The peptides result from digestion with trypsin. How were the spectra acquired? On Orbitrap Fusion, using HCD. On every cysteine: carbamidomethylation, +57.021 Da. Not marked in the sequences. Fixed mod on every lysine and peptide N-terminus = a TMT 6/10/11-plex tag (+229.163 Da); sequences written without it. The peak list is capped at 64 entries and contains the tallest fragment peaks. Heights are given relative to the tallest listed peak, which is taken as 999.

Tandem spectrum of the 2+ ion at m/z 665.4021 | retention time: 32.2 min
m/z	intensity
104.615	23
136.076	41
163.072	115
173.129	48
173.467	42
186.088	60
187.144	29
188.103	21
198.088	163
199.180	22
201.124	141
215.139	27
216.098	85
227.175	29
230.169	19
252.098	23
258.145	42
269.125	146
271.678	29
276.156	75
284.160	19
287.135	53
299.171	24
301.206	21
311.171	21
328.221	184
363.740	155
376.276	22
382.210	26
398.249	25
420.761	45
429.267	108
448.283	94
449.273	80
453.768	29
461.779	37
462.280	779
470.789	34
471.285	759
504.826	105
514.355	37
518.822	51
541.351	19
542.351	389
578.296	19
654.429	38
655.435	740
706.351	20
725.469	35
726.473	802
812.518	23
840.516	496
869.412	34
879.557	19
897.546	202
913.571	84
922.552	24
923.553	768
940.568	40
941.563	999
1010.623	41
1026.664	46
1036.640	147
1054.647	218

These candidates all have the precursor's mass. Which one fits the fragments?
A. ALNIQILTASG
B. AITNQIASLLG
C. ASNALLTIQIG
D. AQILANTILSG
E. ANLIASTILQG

The answer is D.

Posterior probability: 0.99
Peak annotations: 163.07 is y_2, 173.13 is internal LS-CO, 186.09 is internal AN, 187.14 is internal TI-CO, 188.10 is internal NT-CO, 198.09 is internal NT-H2O, 199.18 is internal IL-CO, 201.12 is internal LS, 215.14 is internal TI, 216.10 is internal NT, 227.18 is internal IL, 230.17 is cleaved tag, 258.15 is y_3-H2O, 269.13 is internal ANT-H2O, 276.16 is y_3, 287.14 is internal ANT, 299.17 is internal LAN, 301.21 is b_1, 328.22 is internal TIL, 429.27 is b_2, 514.36 is a_3, 542.35 is b_3, 655.44 is b_4, 726.47 is b_5, 812.52 is a_6, 840.52 is b_6, 913.57 is a_7, 923.55 is b_7-H2O, 941.56 is b_7, 1036.64 is b_8-H2O, 1054.65 is b_8